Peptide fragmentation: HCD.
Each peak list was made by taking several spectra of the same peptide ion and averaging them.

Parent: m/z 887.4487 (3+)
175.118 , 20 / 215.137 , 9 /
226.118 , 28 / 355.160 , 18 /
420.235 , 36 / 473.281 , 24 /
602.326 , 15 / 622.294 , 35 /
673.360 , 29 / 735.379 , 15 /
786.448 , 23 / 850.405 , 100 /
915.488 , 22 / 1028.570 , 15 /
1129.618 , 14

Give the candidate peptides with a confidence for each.
(+304.21)-N(+0.98)SDIDPQEAQQTLEIAEANLR, near certain

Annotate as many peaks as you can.
175.118: y(1)
215.137: int TL
226.118: int PQ
355.160: int PQE
420.235: b(1)
473.281: y(4)
602.326: y(5)
622.294: b(3)
673.360: y(6)
735.379: b(4)
786.448: y(7)
850.405: b(5)
915.488: y(8)
1028.570: y(9)
1129.618: y(10)

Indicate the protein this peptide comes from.
ATP synthase epsilon chain, chloroplastic (atpE, P09468), residues 84 to 104.

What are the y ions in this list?
y1, y4, y5, y6, y7, y8, y9 and y10.